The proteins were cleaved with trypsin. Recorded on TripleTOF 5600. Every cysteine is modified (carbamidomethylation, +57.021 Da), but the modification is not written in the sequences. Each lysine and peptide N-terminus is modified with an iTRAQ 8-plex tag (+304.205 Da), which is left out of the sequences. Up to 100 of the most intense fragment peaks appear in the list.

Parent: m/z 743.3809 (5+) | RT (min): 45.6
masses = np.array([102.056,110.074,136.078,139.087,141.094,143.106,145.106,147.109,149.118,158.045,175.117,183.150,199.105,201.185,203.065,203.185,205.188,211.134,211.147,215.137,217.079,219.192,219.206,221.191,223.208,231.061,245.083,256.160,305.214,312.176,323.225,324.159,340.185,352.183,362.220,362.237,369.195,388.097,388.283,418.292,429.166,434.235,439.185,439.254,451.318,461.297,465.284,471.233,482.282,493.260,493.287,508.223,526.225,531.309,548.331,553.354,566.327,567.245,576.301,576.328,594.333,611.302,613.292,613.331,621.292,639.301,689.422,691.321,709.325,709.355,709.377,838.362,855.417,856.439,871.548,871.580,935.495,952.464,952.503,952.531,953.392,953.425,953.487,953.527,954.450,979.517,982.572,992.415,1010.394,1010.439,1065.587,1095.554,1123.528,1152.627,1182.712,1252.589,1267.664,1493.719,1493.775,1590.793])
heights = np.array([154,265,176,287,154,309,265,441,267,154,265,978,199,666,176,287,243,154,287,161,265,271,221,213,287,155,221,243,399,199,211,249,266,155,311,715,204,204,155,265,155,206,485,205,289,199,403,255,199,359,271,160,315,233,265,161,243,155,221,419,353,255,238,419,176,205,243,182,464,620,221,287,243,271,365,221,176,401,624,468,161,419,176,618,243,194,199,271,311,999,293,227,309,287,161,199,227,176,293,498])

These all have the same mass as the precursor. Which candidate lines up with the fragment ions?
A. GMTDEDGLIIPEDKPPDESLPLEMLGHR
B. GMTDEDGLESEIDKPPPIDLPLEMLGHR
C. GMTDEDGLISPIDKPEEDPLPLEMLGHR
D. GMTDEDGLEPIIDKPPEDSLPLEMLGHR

Selected: D, GMTDEDGLEPIIDKPPEDSLPLEMLGHR. b and y ions that find a matching peak: 16 for A, 14 for B, 13 for C and 18 for D.

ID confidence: confident
Peak annotations: 1010.439 [b7], 362.237 [b1], 952.503 [y8], 709.355 [b4], 1590.793 [y14], 439.185 [int(PPED)], 613.331 [y5], 953.425 [b6], 465.284 [a2], 305.214 [intact tag], 594.333 [b3], 1123.528 [b8], 1065.587 [y9], 1493.775 [y24-H2O++], 1152.627 [y10], 992.415 [b7-H2O], 340.185 [int(LEP)], 110.074 [immonium H], 175.117 [y1], 566.327 [a3], 1267.664 [y11], 576.301 [b3-H2O], 439.254 [int(PIID)], 639.301 [int(PPEDSL)], 369.195 [y3], 312.176 [y2], 482.282 [y4], 1252.589 [b9], 935.495 [y8-NH3], 1493.719 [y13], 102.056 [immonium E]